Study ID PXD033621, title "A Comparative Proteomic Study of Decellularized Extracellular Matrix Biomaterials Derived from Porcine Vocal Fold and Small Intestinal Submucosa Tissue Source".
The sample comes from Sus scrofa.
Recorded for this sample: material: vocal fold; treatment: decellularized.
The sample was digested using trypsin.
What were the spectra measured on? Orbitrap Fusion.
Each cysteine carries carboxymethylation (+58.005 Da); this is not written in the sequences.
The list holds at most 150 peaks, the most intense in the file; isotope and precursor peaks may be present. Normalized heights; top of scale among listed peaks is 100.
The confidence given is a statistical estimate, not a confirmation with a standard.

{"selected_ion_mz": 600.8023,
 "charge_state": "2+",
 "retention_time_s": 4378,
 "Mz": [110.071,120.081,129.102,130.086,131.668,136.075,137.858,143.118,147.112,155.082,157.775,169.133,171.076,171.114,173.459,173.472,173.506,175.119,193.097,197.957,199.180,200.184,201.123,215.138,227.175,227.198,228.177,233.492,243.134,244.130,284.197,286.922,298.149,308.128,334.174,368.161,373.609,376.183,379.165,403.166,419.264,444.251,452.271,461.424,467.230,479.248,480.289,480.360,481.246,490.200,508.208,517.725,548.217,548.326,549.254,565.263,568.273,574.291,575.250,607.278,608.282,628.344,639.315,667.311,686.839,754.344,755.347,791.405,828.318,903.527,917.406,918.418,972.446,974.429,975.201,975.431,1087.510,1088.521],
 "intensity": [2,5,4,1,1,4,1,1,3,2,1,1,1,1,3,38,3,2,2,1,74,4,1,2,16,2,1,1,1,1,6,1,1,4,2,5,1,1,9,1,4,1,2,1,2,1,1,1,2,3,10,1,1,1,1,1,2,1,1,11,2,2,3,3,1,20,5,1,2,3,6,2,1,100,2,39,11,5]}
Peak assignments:
y1 +K	147.112
y2 +C	308.128
y3 +A	379.165
y4 +E	508.208
y5 +V	607.278
y6 +F	754.344
y7 +Y	917.406
y8 +G	974.429
y9 +I	1087.510
b2 +II	227.175
b3 +G	284.197
y1-18	129.102
y1-17	130.086
y4-18	490.200
a2	199.180
int(IG-28)	143.118
int(IG)	171.114
int(IGY)	334.174
int(GYF)	368.161
int(GYFV)	467.230
int(IGYF)	481.246
Imm-F	120.081
Imm-Y	136.075
a2 13C	200.184
b2 13C	228.177
y5 13C	608.282
y6 13C	755.347
y8 13C	975.431
y9 13C	1088.521
Candidates, best first:
1. IIGYFVEACK | 0.99
Mods: only the fixed ones
Monoisotopic mass: 1199.5896 Da
Explained intensity: 76%
Backbone bonds with an ion: 9 of 9
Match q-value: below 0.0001